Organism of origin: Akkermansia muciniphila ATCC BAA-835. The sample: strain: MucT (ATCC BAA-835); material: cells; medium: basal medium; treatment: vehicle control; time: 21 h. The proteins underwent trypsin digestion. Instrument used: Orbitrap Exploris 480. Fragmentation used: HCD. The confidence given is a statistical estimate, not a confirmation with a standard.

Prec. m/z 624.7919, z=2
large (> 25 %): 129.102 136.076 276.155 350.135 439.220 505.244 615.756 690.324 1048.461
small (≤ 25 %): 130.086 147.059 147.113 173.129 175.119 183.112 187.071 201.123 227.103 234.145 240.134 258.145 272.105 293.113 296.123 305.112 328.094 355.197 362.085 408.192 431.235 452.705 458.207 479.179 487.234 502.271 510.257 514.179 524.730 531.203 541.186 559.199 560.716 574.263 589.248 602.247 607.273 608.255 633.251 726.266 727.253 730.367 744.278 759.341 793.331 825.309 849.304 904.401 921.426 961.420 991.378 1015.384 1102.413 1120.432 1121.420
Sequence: VTSGC[Propionamide]NNANAAR
Reliability: 40%
Neutral mass: 1247.569 Da
Peak assignments:
a2+: 173.129
y1+: 175.119
b2-H2O+: 183.112
b2+: 201.123
y4+: 431.235
y8++: 452.705
y5+: 502.271
y10++: 524.730
y7+: 730.367
y8+: 904.401
y9+: 961.420
y10+: 1048.461